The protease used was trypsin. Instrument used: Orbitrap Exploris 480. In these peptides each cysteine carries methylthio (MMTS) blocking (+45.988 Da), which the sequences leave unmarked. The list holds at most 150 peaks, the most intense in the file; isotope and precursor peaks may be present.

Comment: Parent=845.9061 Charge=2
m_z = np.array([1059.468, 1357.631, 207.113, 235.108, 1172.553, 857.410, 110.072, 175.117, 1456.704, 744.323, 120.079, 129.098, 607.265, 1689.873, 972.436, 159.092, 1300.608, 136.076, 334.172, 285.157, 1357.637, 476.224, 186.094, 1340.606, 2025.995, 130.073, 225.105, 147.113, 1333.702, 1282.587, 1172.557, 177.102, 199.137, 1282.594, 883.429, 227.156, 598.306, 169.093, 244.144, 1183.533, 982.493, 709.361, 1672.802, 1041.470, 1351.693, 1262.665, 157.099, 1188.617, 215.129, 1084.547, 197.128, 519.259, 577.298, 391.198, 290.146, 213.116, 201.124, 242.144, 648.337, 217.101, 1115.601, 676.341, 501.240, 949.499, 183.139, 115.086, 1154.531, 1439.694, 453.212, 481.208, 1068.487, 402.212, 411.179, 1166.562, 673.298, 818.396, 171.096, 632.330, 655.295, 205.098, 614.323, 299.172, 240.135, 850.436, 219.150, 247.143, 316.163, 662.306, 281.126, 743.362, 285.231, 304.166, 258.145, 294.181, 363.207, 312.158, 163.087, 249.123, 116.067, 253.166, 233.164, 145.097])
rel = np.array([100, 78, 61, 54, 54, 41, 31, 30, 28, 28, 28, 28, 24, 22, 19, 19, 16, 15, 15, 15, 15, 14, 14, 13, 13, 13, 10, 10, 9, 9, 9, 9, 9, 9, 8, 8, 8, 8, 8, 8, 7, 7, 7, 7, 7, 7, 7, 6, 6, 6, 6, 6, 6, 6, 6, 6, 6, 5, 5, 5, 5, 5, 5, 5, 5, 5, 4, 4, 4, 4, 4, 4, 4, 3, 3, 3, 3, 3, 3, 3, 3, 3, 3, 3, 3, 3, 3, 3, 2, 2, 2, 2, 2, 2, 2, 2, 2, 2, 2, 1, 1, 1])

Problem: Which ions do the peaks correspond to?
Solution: y1 +R at 175.117, y2 +D at 290.146, y3 +W at 476.224, y4 +M at 607.265, y5 +H at 744.323, y6 +L at 857.410, y7 +D at 972.436, y8 +S at 1059.468, y9 +I at 1172.553, y10 +Q at 1300.608, y11 +G at 1357.631, y12 +V at 1456.704, b2 +SF at 235.108, b3 +V at 334.172, b4 +G at 391.198, b5 +Q at 519.259, b10 at 1084.547, y8-H2O at 1041.470, y9-H2O at 1154.531, y10-H2O at 1282.594, y11-NH3 at 1340.606, b2-H2O at 217.101, b3-H2O at 316.163, b5-H2O at 501.240, b6-H2O at 614.323, a2 at 207.113, int. IS at 201.124, int. FV-CO at 219.150, int. FV at 247.143, int. VGQ at 285.157, int. GQI at 299.172, int. FVG at 304.166, int. SDLH at 453.212, imm. H at 110.072, imm. F at 120.079, imm. W at 159.092

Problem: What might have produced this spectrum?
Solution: SFVGQISDLHMWDR
Assignment confidence: 99%
Could also be: n/a

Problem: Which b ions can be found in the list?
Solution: b2, b3, b4, b5 and b10.

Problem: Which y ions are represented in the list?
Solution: y1, y2, y3, y4, y5, y6, y7, y8, y9, y10, y11 and y12.

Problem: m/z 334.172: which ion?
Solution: m/z 334.172 represents b3, namely the first 3 residues (SFV), charge 1+.

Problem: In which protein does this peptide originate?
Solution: Pentraxin family member (EOD39_13705, A0A662YMV0, Acipenser ruthenus), residues 169 to 182.